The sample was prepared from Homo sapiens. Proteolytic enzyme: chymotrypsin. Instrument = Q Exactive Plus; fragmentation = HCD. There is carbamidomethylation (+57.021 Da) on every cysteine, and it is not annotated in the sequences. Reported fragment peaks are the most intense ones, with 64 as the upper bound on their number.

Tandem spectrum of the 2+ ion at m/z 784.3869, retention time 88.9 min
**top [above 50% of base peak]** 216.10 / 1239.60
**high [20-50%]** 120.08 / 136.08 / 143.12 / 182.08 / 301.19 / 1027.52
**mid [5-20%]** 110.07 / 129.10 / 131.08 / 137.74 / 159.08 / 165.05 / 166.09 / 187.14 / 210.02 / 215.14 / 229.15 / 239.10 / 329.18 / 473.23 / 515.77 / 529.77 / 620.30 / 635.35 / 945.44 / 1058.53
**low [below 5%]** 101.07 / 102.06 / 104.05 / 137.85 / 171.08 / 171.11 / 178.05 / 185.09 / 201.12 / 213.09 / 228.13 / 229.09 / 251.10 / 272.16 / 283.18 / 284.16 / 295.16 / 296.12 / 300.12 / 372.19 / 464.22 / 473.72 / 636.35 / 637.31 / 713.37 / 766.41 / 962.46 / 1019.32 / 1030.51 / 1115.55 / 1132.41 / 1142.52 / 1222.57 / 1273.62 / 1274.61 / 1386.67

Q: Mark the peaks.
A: y1 +Y 182.08 | y2 +L 295.16 | y6 637.31 | y9 +FRS 1027.52 | y11 +PD 1239.60 | y11^2+ 620.30 | b2 +SA 159.08 | b3 +G 216.10 | b4 +I 329.18 | b11 1115.55 | b13 +TG 1273.62 | y11-17 1222.57 | a2 131.08 | a4 301.19 | GI-28 internal 143.12 | GI internal 171.11 | SP internal 185.09 | PD internal 213.09 | TGL internal 272.16 | imm. F 120.08 | imm. Y 136.08

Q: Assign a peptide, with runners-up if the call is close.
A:
1) SAGIPDFRSPSTGLY, 99%

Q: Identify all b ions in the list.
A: b2, b3, b4, b11 and b13.